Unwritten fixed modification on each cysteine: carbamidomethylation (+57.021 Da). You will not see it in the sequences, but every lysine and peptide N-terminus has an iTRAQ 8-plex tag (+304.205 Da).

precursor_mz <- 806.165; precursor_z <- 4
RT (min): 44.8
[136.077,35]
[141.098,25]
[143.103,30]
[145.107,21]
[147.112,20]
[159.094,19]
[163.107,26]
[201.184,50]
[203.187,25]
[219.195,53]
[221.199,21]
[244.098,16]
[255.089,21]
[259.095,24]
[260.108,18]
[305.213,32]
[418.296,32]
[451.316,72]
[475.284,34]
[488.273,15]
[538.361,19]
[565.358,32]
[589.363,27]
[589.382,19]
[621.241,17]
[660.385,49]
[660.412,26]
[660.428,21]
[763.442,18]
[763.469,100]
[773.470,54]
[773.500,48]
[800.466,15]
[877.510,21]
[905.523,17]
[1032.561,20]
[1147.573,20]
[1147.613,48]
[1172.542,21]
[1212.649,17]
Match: LGNALMQDPSMSAM[Oxidation]LESFTNPTNK
Confidence: weak
Other possibilities: LGNALMQDPSM[Oxidation]SAMLESFTNPTNK [weak]
Localization is not certain.
Protein: Ankyrin repeat domain-containing protein 2B (Ahy_A05g021723, A0A445CY91); Protein positions: 123-146; Species: Arachis hypogaea; Observed mass: 3220.631 Da
Assigned peaks (top candidate): 305.213 -> whole tag; 418.296 -> b1; 451.316 -> y1; 565.358 -> y2; 589.363 -> b3; 660.385 -> b4; 763.469 -> y4; 773.470 -> b5; 877.510 -> y5; 1032.561 -> b7; 1147.613 -> b8; 1212.649 -> y8

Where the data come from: The sample derives from Arachis hypogaea. Recorded for this sample: run type: fraction series; material: shell; extract: high-pH reversed-phase peptide fraction; itraq channels: mixed treatment conditions. Cleaved with trypsin. MS/MS acquired on TripleTOF 5600.